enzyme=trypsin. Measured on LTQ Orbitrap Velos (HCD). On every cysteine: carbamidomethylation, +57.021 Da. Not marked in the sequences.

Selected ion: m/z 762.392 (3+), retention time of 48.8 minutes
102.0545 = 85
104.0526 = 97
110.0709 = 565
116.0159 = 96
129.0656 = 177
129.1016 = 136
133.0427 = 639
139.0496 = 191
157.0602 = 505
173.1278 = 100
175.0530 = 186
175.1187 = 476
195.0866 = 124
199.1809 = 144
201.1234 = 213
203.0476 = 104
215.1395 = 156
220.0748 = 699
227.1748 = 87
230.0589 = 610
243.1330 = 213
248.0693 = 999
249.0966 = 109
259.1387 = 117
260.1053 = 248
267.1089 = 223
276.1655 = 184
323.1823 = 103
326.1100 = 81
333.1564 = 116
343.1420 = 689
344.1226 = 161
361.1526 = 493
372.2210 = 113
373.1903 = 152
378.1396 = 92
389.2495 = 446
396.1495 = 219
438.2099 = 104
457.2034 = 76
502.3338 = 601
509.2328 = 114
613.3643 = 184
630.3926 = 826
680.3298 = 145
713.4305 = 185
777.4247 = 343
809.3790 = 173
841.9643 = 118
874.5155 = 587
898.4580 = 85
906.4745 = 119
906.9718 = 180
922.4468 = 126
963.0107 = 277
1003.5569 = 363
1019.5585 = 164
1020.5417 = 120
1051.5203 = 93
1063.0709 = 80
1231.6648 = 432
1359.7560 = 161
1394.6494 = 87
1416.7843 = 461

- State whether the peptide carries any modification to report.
  None.

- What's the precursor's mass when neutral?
  By the relation M = (m/z − 1.00728) × 3, M is 2284.154 Da.

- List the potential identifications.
    CSILEEHGKDLEIMQILTR - high

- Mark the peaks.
  102.05 -> imm E; 104.05 -> imm M; 110.07 -> imm H; 133.04 -> a1; 173.13 -> int(SI-28); 175.12 -> y1; 195.09 -> int(HG); 199.18 -> int(IL-28); 201.12 -> int(SI); 215.14 -> int(LT); 220.07 -> a2; 227.17 -> int(IL); 230.06 -> b2-18; 243.13 -> int(LE); 248.07 -> b2; 249.10 -> int(EH-18); 259.14 -> y2-17; 260.11 -> int(MQ); 267.11 -> int(EH); 276.17 -> y2; 323.18 -> int(HGK); 333.16 -> a3; 343.14 -> b3-18; 361.15 -> b3; 372.22 -> y3-17; 373.19 -> int(IMQ); 378.14 -> int(EEH-18); 389.25 -> y3; 396.15 -> int(EEH); 438.21 -> int(HGKD); 502.33 -> y4; 509.23 -> int(LEEH); 613.36 -> y5-17; 630.39 -> y5; 777.42 -> y13^2; 874.52 -> y7; 906.47 -> y15^2; 906.97 -> y15^2 isotope; 963.01 -> y16^2; 1003.56 -> y8; 1019.56 -> y17^2; 1063.07 -> y18^2; 1231.66 -> y10; 1359.76 -> y11; 1416.78 -> y12